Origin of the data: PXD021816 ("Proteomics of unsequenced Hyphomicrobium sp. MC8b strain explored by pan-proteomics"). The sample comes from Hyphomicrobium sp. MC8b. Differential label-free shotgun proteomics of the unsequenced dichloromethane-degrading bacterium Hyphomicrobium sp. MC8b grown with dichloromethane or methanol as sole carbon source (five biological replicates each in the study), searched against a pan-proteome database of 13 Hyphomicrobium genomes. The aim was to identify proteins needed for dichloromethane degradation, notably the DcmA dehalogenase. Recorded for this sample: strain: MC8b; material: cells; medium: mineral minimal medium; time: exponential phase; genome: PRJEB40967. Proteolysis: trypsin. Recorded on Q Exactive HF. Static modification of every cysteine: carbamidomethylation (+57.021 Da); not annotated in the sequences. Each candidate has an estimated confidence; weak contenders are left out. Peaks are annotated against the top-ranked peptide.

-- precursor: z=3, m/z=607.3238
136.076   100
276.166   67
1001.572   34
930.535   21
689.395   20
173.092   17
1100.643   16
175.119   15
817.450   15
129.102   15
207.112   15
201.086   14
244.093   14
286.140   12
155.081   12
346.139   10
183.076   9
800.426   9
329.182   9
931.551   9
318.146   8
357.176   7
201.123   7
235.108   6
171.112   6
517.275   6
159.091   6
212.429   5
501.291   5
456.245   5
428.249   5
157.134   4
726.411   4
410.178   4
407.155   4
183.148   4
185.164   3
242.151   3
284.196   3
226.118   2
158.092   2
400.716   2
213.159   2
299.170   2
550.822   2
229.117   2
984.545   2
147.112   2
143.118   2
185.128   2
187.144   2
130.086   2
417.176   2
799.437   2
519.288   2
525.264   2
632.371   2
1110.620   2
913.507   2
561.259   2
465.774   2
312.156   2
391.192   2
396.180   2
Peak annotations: 136.076 = immonium Y, 276.166 = y2+, 1001.572 = y9+, 930.535 = y8+, 689.395 = y6+, 173.092 = a2+, 1100.643 = y10+, 175.119 = y1+, 817.450 = y7+, 207.112 = int. AY-CO, 201.086 = b2+, 244.093 = int. AGD, 286.140 = int. GDI, 346.139 = b3-H2O+, 183.076 = b2-H2O+, 800.426 = y7-NH3+, 357.176 = int. AGDI, 201.123 = int. DI-CO, 235.108 = int. AY, 171.112 = int. VA, 501.291 = y9++, 157.134 = int. AL-CO, 407.155 = int. YAGD, 185.164 = int. IV-CO, 242.151 = int. LQ, 284.196 = int. IVA, 158.092 = y1-NH3+, 400.716 = y7-NH3++, 213.159 = int. IV, 299.170 = int. LQG, 550.822 = y10++, 229.117 = int. DI, 984.545 = y9-NH3+, 143.118 = int. VA-CO, 185.128 = int. AL, 417.176 = b4-H2O+, 799.437 = y7-H2O+, 519.288 = y4+, 632.371 = y5+, 913.507 = y8-NH3+, 465.774 = y8++, 391.192 = y3+
Call: EAYAGDIVALQGLKDTR 99%
Mods: none
Elemental formula: C79H130N22O27
Precursor mass error: +1.1 ppm
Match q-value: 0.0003
Precursor neutral mass: 1818.950 Da
Order not shown by the fragments: E1-A2, Y3-I7